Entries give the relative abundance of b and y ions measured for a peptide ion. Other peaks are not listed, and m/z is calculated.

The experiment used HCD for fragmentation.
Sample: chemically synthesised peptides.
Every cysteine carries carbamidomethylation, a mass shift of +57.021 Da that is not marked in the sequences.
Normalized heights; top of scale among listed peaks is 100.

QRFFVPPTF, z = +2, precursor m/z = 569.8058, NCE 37
166.086	46	y1
267.134	19	y2
285.167	8	b2
290.156	2	b4++
364.187	25	y3
388.216	5	b6++
432.235	7	b3
461.239	55	y4
579.304	49	b4
678.372	100	b5
775.425	2	b6
854.445	1	y7
973.525	3	b8

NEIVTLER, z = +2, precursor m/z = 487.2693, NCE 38
175.119	36	y1
244.093	48	b2
304.162	6	y2
357.177	13	b3
417.246	15	y3
518.293	64	y4
617.362	100	y5
730.446	66	y6
859.488	5	y7

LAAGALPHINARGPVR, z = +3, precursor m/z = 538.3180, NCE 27
175.119	1	y1
185.128	21	b2
256.166	3	b3
313.187	4	b4
384.224	6	b5
385.225	2	y7++
497.308	3	b6
510.297	2	y9++
558.823	70	y10++
615.365	19	y11++
650.883	10	y12++
679.394	41	y13++
714.913	100	y14++
750.431	27	y15++

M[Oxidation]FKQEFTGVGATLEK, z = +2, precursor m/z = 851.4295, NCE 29
147.113	27	y1
276.155	30	y2
295.111	49	b2
359.211	8	y7++
389.239	30	y3
423.206	40	b3
490.287	32	y4
542.760	8	b9++
551.265	30	b4
571.271	8	b10++
618.346	73	y6
657.313	11	b12++
680.307	25	b5
704.378	100	y13++
774.436	51	y8
827.376	11	b6
875.483	62	y9
1022.552	60	y10
1084.513	14	b9
1151.594	65	y11
1279.653	94	y12
1407.748	11	y13

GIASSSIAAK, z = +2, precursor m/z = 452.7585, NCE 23
147.113	1	y1
171.113	41	b2
218.150	2	y2
242.150	13	b3
289.187	2	y3
329.182	3	b4
367.706	6	y8++
402.271	1	y4
424.248	1	y9++
489.303	4	y5
576.335	13	y6
663.367	34	y7
734.404	100	y8

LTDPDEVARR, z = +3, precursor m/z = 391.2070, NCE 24
175.119	2	y1
215.139	5	b2
315.688	10	y5++
373.201	2	y6++
421.728	100	y7++
479.241	36	y8++
529.765	53	y9++

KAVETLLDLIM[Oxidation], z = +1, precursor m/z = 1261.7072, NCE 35
166.053	11	y1
200.139	4	b2
279.137	14	y2
299.208	17	b3
392.221	5	y3
428.250	23	b4
507.248	3	y4
529.298	24	b5
620.332	3	y5
642.382	63	b6
733.416	3	y6
755.466	68	b7
834.464	5	y7
870.493	100	b8
983.577	82	b9
1096.661	42	b10